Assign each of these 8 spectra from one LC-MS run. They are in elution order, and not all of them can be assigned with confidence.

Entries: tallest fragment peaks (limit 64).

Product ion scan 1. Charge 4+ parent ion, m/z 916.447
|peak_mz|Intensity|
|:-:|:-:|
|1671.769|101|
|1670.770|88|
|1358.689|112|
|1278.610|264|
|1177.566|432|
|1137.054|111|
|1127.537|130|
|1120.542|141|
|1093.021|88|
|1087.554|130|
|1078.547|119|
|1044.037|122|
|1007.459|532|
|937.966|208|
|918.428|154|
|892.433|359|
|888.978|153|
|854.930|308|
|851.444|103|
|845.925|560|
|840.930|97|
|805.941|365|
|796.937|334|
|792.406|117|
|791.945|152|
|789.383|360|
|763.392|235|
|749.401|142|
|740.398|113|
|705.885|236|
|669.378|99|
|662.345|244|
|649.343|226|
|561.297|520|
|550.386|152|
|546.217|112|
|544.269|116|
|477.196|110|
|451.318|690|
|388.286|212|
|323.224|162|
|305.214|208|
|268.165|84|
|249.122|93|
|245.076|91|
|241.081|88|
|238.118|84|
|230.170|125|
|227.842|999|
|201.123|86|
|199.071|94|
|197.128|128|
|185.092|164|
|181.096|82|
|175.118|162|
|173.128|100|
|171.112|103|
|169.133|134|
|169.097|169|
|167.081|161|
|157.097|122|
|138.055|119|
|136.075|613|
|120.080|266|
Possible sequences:
- [+304.2071]-GEEQNPRLS[+79.9663]ISLPSYESLTGLDETTPTSTR (very high, 98%)
Elemental formula: C146[13C]7H250N39[15N]2O60P
From protein: Transmembrane protein 51 (TMEM51, Q9NW97)
Protein positions: 147-176
Neutral mass: 3661.759 Da
Identified fragments: 175.118 = y1 +R, 561.297 = y5, 662.345 = y6 +T, 763.392 = y7 +T, 892.433 = y8 +E, 1007.459 = y9 +D, 1120.542 = y10 +L, 1177.566 = y11 +G, 1278.610 = y12 +T, 854.930 = b12++, 1093.021 = b16++, 544.269 = y5-NH3, 649.343 = b9-H3PO4++, 705.885 = b10-H3PO4++, 749.401 = b11-H3PO4++, 789.383 = b11-H2O++, 805.941 = b12-H3PO4++, 845.925 = b12-H2O++, 937.966 = b14-H2O++, 1044.037 = b16-H3PO4++, 1087.554 = b17-H3PO4++, 1127.537 = b17-H2O++, 157.097 = internal PS-CO, 167.081 = internal PS-H2O, 171.112 = internal GL, 173.128 = internal IS-CO, 185.092 = internal PS, 201.123 = internal IS, 245.076 = internal DE, 477.196 = internal PSYE, 136.075 = imm. Y, 305.214 = whole tag

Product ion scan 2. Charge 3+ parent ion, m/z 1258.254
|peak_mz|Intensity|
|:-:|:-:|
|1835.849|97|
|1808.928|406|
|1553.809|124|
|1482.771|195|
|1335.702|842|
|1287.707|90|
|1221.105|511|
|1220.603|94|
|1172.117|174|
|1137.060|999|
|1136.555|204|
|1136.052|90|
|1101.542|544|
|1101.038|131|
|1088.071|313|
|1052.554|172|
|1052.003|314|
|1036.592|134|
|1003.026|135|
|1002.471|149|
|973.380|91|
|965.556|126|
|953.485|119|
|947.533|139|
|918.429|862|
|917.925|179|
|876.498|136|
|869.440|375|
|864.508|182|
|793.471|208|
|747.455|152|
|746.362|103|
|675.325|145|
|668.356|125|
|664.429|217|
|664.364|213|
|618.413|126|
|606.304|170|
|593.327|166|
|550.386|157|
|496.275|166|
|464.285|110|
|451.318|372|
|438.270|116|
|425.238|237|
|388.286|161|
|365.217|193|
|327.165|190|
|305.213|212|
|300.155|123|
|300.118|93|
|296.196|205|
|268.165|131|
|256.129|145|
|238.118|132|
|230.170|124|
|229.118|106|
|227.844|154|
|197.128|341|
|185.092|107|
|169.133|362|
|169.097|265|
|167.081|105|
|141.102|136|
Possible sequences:
- [+304.2071]-LTVEEAT[+79.9663]ASVSEGGGLQGITM[+15.9949]K[+304.2071]DSDEEEEG (very low, 30%)
- [+304.2071]-LTVEEATAS[+79.9663]VSEGGGLQGITM[+15.9949]K[+304.2071]DSDEEEEG (very low, 15%)
- [+304.2071]-LTVEEATASVSEGGGLQGITM[+15.9949]K[+304.2071]DS[+79.9663]DEEEEG (very low, 5%)
- none of these (low, 50%)
Too few site-determining ions to place the modification firmly.
Neutral mass: 3771.740 Da
Identified fragments under the best match: 618.413 = b3 +[+304.2071]-LTV, 747.455 = b4 +E, 876.498 = b5 +E, 947.533 = b6 +A, 1287.707 = b10-H3PO4, 305.213 = whole tag

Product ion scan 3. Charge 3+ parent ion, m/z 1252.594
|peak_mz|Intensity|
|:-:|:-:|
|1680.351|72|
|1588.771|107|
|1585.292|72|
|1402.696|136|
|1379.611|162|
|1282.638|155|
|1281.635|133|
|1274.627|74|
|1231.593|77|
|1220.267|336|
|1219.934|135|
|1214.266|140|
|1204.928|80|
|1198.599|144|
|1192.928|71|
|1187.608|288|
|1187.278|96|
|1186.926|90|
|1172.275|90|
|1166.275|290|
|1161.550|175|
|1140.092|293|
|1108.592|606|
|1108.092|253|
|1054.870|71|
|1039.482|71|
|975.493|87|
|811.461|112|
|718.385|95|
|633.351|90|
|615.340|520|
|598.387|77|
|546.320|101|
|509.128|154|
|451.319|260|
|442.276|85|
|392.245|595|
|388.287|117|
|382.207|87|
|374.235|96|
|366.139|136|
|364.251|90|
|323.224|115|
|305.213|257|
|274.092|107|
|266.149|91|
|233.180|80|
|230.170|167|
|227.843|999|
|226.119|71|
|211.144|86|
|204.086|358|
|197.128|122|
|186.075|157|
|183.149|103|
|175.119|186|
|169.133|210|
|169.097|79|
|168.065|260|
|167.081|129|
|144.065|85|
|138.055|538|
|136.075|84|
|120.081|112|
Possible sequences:
- [+304.2071]-SPGS[+79.9663]PVGEGTGS[+79.9663]PPK[+304.2071]WQIGEQEFEALM[+15.9949]R (moderate, 80%)
- [+304.2071]-SPGS[+79.9663]PVGEGT[+79.9663]GSPPK[+304.2071]WQIGEQEFEALM[+15.9949]R (very low, 10%)
- none of these (very low, 10%)
Too few site-determining ions to place the modification firmly.
From protein: Alpha-adducin (ADD1, P35611)
Protein positions: 355-382
Neutral mass: 3754.760 Da
Identified fragments under the best match: 175.119 = y1 +R, 1039.482 = y8, 1140.092 = y16++, 392.245 = b1 +[+304.2071]-S, 546.320 = b3 +PG, 442.276 = y4-CH4SO, 718.385 = y6-CH4SO, 975.493 = y8-CH4SO, 1161.550 = y10-CH4SO, 1274.627 = y11-CH4SO, 1402.696 = y12-CH4SO, 1588.771 = y13-CH4SO, 1108.092 = y16-CH4SO++, 615.340 = b4-H3PO4, 811.461 = b6-H3PO4, 1379.611 = b12-H3PO4, 364.251 = a1, 1219.934 = precursor-H3PO4+++, 120.081 = imm. F, 305.213 = whole tag, 1108.592 = y16-CH4SO++ 13C, 1220.267 = precursor-H3PO4+++ 13C

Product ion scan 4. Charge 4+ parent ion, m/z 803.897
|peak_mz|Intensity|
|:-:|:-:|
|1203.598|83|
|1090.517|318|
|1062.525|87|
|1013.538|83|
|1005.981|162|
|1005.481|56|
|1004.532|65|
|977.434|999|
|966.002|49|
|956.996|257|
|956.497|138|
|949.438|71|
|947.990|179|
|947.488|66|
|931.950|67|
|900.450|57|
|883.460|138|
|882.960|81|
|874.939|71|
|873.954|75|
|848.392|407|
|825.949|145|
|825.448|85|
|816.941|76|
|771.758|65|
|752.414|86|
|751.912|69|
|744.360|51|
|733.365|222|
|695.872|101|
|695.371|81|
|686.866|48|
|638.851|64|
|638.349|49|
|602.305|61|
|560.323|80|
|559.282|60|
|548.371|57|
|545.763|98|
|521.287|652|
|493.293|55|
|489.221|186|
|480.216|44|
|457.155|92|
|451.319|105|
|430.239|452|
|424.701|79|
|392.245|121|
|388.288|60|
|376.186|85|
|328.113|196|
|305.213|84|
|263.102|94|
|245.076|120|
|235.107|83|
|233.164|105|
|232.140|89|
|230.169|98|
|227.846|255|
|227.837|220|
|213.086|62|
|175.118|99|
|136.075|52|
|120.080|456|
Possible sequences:
- [+304.2071]-SEPDDELLFDFLNSS[+79.9663]QK[+304.2071]EPTGR (low, 55%)
- [+304.2071]-SEPDDELLFDFLNS[+79.9663]SQK[+304.2071]EPTGR (low, 45%)
Too few site-determining ions to place the modification firmly.
From protein: Golgin subfamily A member 5 (GOLGA5, Q8TBA6)
Protein positions: 116-137
Neutral mass: 3211.559 Da
Identified fragments under the best match: 175.118 = y1 +R, 232.140 = y2 +G, 430.239 = y4 +PT, 559.282 = y5 +E, 560.323 = y7++ +QK[+304.2071], 744.360 = y10++ +NSS[+79.9663], 931.950 = y13++ +DFL, 1005.481 = y14++ +F, 392.245 = b1 +[+304.2071]-S, 521.287 = b2 +E, 733.365 = b4 +PD, 848.392 = b5 +D, 977.434 = b6 +E, 1090.517 = b7 +L, 1203.598 = b8 +L, 638.349 = y9-H3PO4++, 695.371 = y10-H3PO4++, 751.912 = y11-H3PO4++, 825.448 = y12-H3PO4++, 882.960 = y13-H3PO4++, 956.497 = y14-H3PO4++, 493.293 = a2, 949.438 = a6, 1062.525 = a7, 213.086 = internal PD, 235.107 = internal FD-CO, 245.076 = internal DE, 263.102 = internal FD, 328.113 = internal PDD, 376.186 = internal LFD, 457.155 = internal EPDD, 120.080 = imm. F, 305.213 = whole tag, 638.851 = y9-H3PO4++ 13C, 695.872 = y10-H3PO4++ 13C, 752.414 = y11-H3PO4++ 13C, 825.949 = y12-H3PO4++ 13C, 883.460 = y13-H3PO4++ 13C, 956.996 = y14-H3PO4++ 13C

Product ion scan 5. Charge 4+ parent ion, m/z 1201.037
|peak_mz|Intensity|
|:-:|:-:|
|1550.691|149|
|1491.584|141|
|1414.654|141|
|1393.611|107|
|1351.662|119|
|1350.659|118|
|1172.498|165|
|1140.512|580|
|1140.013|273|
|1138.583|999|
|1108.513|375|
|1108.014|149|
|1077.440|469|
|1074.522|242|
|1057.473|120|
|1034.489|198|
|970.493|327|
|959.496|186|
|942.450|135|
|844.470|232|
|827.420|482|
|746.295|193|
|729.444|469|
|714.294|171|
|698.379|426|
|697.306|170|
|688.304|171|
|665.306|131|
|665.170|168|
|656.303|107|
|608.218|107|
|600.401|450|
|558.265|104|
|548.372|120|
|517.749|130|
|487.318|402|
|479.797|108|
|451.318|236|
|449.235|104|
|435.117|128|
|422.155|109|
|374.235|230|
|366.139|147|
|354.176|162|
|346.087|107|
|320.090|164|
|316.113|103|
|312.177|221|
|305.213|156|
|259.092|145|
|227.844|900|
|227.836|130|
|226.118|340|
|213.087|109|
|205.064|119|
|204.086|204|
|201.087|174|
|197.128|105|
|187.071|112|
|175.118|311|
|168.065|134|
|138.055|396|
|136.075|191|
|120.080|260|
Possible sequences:
- [+304.2071]-S[+79.9663]LLEDDDM[+15.9949]GDLVDAEEYLVPQQGFFC[+57.0215]PDPAPGAGGM[+15.9949]VHHR (high, 90%)
Elemental formula: C198[13C]7H308N51[15N]2O72PS3
From protein: Receptor tyrosine-protein kinase erbB-2 (ERBB2, P04626)
Protein positions: 1007-1046
Neutral mass: 4800.119 Da
Identified fragments: 175.118 = y1 +R, 312.177 = y2 +H, 449.235 = y3 +H, 1034.489 = y10, 517.749 = y10++, 1414.654 = y14, 1140.013 = y21++, 698.379 = b3 +[+304.2071]-S[+79.9663]LL, 827.420 = b4 +E, 942.450 = b5 +D, 1057.473 = b6 +D, 1172.498 = b7 +D, 1491.584 = b10 +M[+15.9949]GD, 970.493 = y10-CH4SO, 1138.583 = y12-CH4SO, 1350.659 = y14-CH4SO, 1108.014 = y21-CH4SO++, 487.318 = b2-H3PO4, 600.401 = b3-H3PO4, 729.444 = b4-H3PO4, 844.470 = b5-H3PO4, 959.496 = b6-H3PO4, 1074.522 = b7-H3PO4, 1393.611 = b10-H3PO4, 226.118 = internal APG, 316.113 = internal DAE, 320.090 = internal DM[+15.9949]G, 346.087 = internal DDD, 354.176 = internal PQQ, 422.155 = internal EEY, 435.117 = internal DDM[+15.9949]G, 558.265 = internal PQQGF, 120.080 = imm. F, 136.075 = imm. Y, 305.213 = whole tag, 1108.513 = y21-CH4SO++ 13C, 1140.512 = y21++ 13C, 1351.662 = y14-CH4SO 13C

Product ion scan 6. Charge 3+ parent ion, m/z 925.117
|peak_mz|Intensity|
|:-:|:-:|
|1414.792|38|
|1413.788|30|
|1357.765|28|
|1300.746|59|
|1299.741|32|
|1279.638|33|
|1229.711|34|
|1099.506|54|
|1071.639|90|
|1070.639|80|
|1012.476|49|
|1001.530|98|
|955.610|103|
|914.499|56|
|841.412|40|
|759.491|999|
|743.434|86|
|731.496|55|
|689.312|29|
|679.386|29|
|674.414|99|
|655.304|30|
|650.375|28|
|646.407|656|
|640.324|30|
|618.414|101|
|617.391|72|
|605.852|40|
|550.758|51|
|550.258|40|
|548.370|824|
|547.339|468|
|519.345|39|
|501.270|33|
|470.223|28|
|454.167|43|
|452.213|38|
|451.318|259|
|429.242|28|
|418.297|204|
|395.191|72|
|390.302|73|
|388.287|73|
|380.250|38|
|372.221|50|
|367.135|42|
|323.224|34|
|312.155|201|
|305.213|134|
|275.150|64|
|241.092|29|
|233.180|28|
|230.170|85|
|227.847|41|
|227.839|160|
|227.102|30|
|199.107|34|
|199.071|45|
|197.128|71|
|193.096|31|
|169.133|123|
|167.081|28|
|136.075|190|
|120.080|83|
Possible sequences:
- [+304.2071]-IEVLPVDTGAGGYSGNS[+79.9663]GS[+79.9663]PK[+304.2071] (very high, 98%)
Elemental formula: C102[13C]14H189N25[15N]4O44P2
From protein: USP6 N-terminal-like protein (USP6NL, Q92738)
Protein positions: 698-718
Neutral mass: 2772.329 Da
Identified fragments: 451.318 = y1 +K[+304.2071], 548.370 = y2 +P, 418.297 = b1 +[+304.2071]-I, 547.339 = b2 +E, 646.407 = b3 +V, 759.491 = b4 +L, 955.610 = b6 +PV, 1070.639 = b7 +D, 1299.741 = b10 +TGA, 1413.788 = b12 +GG, 617.391 = y3-H3PO4, 674.414 = y4-H3PO4, 841.412 = y5-H3PO4, 1012.476 = y7-H3PO4, 1099.506 = y8-H3PO4, 550.258 = y8-H3PO4++, 390.302 = a1, 519.345 = a2, 618.414 = a3, 731.496 = a4, 169.133 = internal PV-CO, 197.128 = internal PV, 312.155 = internal PVD, 470.223 = internal PVDTG, 136.075 = imm. Y, 305.213 = whole tag, 550.758 = y8-H3PO4++ 13C, 1071.639 = b7 13C, 1414.792 = b12 13C

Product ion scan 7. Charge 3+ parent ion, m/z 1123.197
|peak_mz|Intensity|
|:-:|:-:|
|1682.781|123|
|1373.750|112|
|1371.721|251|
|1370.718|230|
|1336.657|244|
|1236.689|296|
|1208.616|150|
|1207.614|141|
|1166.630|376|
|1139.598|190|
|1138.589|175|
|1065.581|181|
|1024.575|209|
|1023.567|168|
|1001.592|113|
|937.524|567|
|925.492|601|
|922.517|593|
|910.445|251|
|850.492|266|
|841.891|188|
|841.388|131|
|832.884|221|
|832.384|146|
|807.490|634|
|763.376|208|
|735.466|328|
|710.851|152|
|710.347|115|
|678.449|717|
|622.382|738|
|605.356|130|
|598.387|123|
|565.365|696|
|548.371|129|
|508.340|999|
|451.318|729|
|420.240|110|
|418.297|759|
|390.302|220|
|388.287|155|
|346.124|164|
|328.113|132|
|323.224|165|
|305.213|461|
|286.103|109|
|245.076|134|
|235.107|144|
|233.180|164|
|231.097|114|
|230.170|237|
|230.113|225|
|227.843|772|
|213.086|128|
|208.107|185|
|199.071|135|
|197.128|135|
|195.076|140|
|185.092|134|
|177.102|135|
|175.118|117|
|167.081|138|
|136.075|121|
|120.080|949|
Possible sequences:
- [+304.2071]-IFIEDTDS[+79.9663]ETEDFAGFTQSDLNGK[+304.2071] (high, 90%)
- [+304.2071]-IFIEDTDSET[+79.9663]EDFAGFTQSDLNGK[+304.2071] (very low, 5%)
Too few site-determining ions to place the modification firmly.
Elemental formula: C132[13C]14H222N29[15N]4O55P
From protein: Cell division cycle-associated 7-like protein (CDCA7L, Q96GN5)
Protein positions: 72-95
Neutral mass: 3366.569 Da
Identified fragments under the best match: 451.318 = y1 +K[+304.2071], 508.340 = y2 +G, 622.382 = y3 +N, 735.466 = y4 +L, 850.492 = y5 +D, 937.524 = y6 +S, 1065.581 = y7 +Q, 1166.630 = y8 +T, 1370.718 = y10 +GF, 418.297 = b1 +[+304.2071]-I, 565.365 = b2 +F, 678.449 = b3 +I, 807.490 = b4 +E, 922.517 = b5 +D, 1023.567 = b6 +T, 1138.589 = b7 +D, 605.356 = y3-NH3, 1207.614 = b8-H3PO4, 1336.657 = b9-H3PO4, 390.302 = a1, 213.086 = internal ET-H2O, 230.113 = internal TQ, 231.097 = internal ET, 245.076 = internal ED, 328.113 = internal EDT-H2O, 346.124 = internal EDT, 120.080 = imm. F, 305.213 = whole tag, 1024.575 = b6 13C, 1139.598 = b7 13C, 1208.616 = b8-H3PO4 13C, 1371.721 = y10 13C

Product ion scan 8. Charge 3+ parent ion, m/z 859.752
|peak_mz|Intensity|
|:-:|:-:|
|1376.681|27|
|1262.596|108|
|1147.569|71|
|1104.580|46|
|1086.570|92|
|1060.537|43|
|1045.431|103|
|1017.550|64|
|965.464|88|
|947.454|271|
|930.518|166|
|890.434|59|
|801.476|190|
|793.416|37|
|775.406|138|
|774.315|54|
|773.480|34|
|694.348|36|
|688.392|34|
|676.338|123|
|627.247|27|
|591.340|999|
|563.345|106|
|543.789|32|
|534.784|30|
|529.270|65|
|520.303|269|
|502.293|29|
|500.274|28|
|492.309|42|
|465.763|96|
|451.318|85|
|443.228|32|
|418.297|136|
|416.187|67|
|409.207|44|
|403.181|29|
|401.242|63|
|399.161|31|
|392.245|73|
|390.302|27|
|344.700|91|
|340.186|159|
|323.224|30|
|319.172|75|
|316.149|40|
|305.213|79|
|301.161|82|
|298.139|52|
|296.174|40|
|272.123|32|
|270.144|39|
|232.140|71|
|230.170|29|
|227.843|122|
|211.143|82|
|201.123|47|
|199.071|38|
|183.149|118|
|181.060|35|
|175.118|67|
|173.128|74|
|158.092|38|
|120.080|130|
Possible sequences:
- [+304.2071]-SQAPLESSLDSLGDVFLDS[+79.9663]GR (very high, 99%)
Elemental formula: C101[13C]7H175N26[15N]2O42P
From protein: Nuclear mitotic apparatus protein 1 (NUMA1, Q14980)
Protein positions: 1782-1802
Neutral mass: 2576.234 Da
Identified fragments: 175.118 = y1 +R, 232.140 = y2 +G, 627.247 = y5 +LDS[+79.9663], 774.315 = y6 +F, 1045.431 = y9 +GDV, 392.245 = b1 +[+304.2071]-S, 520.303 = b2 +Q, 591.340 = b3 +A, 688.392 = b4 +P, 801.476 = b5 +L, 930.518 = b6 +E, 1017.550 = b7 +S, 1104.580 = b8 +S, 158.092 = y1-NH3, 301.161 = y3-H3PO4, 416.187 = y4-H3PO4, 529.270 = y5-H3PO4, 676.338 = y6-H3PO4, 775.406 = y7-H3PO4, 890.434 = y8-H3PO4, 947.454 = y9-H3PO4, 1060.537 = y10-H3PO4, 1147.569 = y11-H3PO4, 1262.596 = y12-H3PO4, 502.293 = b2-H2O, 1086.570 = b8-H2O, 492.309 = a2, 563.345 = a3, 773.480 = a5, 173.128 = internal SL-CO, 183.149 = internal PL-CO, 201.123 = internal SL, 211.143 = internal PL, 272.123 = internal GDV, 298.139 = internal SLD-H2O, 316.149 = internal SLD, 340.186 = internal PLE, 403.181 = internal SSLD, 120.080 = imm. F, 305.213 = whole tag

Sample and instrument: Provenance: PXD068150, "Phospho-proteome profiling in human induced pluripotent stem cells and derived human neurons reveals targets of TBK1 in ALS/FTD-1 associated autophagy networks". The sample was sourced from Homo sapiens. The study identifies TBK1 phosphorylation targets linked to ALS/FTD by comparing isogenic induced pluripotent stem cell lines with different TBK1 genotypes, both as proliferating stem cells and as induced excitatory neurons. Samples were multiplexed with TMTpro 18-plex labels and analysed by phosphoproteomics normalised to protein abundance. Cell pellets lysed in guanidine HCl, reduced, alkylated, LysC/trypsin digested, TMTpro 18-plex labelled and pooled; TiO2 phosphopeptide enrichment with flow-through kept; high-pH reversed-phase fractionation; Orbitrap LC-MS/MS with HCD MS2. Sample details: method: TMTpro 18-plex, Orbitrap HCD MS2. The protease used was trypsin. Fragmentation | HCD.